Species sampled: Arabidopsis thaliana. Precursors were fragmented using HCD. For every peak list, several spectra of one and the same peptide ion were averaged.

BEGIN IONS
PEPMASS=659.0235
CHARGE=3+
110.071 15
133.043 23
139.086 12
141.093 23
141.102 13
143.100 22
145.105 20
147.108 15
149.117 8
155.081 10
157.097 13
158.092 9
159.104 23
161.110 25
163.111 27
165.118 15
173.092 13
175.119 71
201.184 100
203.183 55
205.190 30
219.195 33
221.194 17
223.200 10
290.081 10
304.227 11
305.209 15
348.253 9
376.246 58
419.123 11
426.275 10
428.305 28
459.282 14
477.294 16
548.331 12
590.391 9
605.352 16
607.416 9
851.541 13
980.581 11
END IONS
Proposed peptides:
1) [+304.2054]-ATAGTC[+57.0215]EEMIK[+304.2054]R	99%
Monoisotopic mass: 1974.0488 Da
Order not shown by the fragments: T5-E7, M9-I10
Fragment ions:
| m/z | ion |
|---|---|
| 133.04 | imm. C(cam) |
| 158.09 | y1-17 |
| 175.12 | y1 |
| 305.21 | whole tag |
| 348.25 | a1 |
| 376.25 | b1 |
| 419.12 | C[+57.0215]EE internal |
| 426.28 | y4^2+ |
| 459.28 | b2-18 |
| 477.29 | b2 |
| 548.33 | b3 |
| 590.39 | y2-17 |
| 605.35 | b4 |
| 607.42 | y2 |
| 851.54 | y4 |
| 980.58 | y5 |